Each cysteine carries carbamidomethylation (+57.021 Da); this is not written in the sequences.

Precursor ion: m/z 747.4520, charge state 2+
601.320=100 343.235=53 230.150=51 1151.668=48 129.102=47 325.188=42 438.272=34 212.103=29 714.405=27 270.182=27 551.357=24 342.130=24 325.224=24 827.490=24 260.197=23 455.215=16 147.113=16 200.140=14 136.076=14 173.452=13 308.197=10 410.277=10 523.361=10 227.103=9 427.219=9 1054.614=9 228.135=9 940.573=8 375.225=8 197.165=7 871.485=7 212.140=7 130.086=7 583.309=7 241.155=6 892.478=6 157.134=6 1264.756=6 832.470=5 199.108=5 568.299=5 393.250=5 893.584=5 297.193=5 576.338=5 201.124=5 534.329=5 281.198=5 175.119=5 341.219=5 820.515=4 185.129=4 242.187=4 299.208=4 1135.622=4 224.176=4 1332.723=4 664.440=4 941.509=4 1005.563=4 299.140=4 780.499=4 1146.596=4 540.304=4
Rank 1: TKLPNILLPEDIK
Probability: 99%
Modifications: none
Error: +2.0 ppm
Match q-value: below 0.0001
Residues whose order the peaks leave open: T1-K2, P9-E10
Identified fragments: 129.102 (y1-H2O); 130.086 (y1-NH3); 147.113 (y1); 199.108 (internal PE-CO); 200.140 (internal NI-CO); 212.103 (internal PN); 212.140 (b2-H2O); 227.103 (internal PE); 228.135 (internal NI); 230.150 (b2); 242.187 (y2-H2O); 260.197 (y2); 325.188 (internal LPN); 325.224 (b3-H2O); 341.219 (internal NIL); 342.130 (internal PED); 343.235 (b3); 375.225 (y3); 438.272 (internal LPNI); 455.215 (internal LPED); 551.357 (internal PNILL); 576.338 (y10²⁺); 583.309 (y5-H2O); 601.320 (y5); 714.405 (y6); 780.499 (b7); 827.490 (y7); 893.584 (b8); 940.573 (y8); 1054.614 (y9); 1151.668 (y10); 1264.756 (y11)

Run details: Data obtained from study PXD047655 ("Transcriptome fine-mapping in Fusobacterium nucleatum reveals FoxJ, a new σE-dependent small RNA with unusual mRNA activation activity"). The sample under study is from Fusobacterium nucleatum subsp. nucleatum ATCC 23726. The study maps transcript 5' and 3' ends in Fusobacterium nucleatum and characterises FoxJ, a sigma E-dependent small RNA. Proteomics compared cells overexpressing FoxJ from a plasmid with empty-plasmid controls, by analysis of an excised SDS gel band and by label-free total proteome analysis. The sample: strain: ATCC 23726; material: cells; genome: NZ_CP028109.1. For digestion, trypsin was used. These are HCD spectra acquired on Orbitrap Fusion.